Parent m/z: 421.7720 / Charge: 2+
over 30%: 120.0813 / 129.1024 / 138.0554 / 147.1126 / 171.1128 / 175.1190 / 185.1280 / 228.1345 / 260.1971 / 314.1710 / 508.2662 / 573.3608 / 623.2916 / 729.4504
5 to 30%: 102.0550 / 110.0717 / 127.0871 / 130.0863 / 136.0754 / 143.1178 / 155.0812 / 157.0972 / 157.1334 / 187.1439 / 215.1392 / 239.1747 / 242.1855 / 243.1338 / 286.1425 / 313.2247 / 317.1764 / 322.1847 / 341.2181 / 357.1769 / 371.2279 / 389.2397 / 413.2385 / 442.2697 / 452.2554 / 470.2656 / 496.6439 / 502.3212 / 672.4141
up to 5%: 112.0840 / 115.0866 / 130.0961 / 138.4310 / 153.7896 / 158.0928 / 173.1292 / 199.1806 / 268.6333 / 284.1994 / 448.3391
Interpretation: IGVALELK 0.99
PTMs: none
Elemental formula: C39H71N9O11
Theoretical neutral mass: 841.5273 Da
Matched intensity: 56%
Bond coverage: 7 of 7
Neutral mass: 841.529 Da
What each peak is: 729.45 = y7; 260.20 = y2; 129.10 = y1-18; 228.13 = GVA internal; 573.36 = y5; 147.11 = y1; 314.17 = ALE internal; 171.11 = b2; 371.23 = y3-18; 130.09 = y1-17; 143.12 = a2; 502.32 = y4; 389.24 = y3; 341.22 = b4; 413.24 = VALE internal; 313.22 = a4; 102.06 = E immonium; 242.19 = a3; 284.20 = VAL internal

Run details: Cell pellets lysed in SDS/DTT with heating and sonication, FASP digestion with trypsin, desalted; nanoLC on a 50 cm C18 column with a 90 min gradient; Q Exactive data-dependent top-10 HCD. The sample: organism: Treponema pedis; material: cell pellet. Proteins were cut into peptides with trypsin. What were the spectra measured on? Q Exactive.